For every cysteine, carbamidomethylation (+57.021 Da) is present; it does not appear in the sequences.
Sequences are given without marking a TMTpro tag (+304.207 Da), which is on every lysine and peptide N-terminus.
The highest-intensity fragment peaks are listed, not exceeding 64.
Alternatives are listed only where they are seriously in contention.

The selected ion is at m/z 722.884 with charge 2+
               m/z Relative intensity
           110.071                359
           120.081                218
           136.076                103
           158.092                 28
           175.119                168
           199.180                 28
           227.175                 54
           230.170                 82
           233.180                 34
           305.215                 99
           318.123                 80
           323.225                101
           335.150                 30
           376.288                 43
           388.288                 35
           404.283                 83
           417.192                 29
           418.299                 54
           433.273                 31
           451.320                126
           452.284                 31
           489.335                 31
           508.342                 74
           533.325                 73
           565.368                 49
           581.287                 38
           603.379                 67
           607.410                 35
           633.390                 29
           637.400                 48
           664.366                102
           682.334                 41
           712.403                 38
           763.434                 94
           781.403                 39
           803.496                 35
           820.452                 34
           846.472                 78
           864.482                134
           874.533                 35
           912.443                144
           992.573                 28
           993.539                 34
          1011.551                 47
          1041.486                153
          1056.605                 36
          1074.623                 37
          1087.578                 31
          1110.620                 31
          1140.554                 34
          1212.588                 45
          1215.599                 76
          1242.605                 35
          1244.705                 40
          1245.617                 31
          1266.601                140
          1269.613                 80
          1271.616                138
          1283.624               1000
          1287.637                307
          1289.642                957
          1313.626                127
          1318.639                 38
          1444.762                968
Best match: VEMVTFVCR - 99%
Molecular formula: C57[13C]7H106N14[15N]2O17S2 | Bond coverage: 8 of 8 | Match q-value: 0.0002 | Protein: General receptor for phosphoinositides 1-associated scaffold protein (Tamalin, Q8R4T5) | Taxon: Rattus norvegicus | Measured neutral mass: 1443.753 Da | Residues whose order the peaks leave open: none
Ion assignments: y(1) (175.119), y(2) (335.150), y(4) (581.287), y(5) (682.334), y(6) (781.403), y(7) (912.443), y(8) (1041.486), b(1) (404.283), b(2) (533.325), b(3) (664.366), b(4) (763.434), b(5) (864.482), b(6) (1011.551), b(7) (1110.620), y(1)-17 (158.092), y(2)-17 (318.123), y(3)-17 (417.192), b(5)-18 (846.472), b(6)-18 (993.539), a(1) (376.288), precursor (1444.762), imm(F) (120.081), tag ion (305.215)

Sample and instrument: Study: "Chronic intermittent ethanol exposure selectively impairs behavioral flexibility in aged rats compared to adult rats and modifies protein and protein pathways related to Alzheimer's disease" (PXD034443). The specimen is from Rattus norvegicus. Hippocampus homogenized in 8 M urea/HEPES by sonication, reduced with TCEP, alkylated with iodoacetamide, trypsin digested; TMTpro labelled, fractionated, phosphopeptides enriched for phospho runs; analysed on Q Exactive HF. Experimental condition: material: hippocampus; time: young adult (8 weeks old at start); tmt mix: ethanol gavage and water gavage rats; fraction: 9. The enzyme used for digestion was trypsin. Mass spectrometer: Q Exactive HF.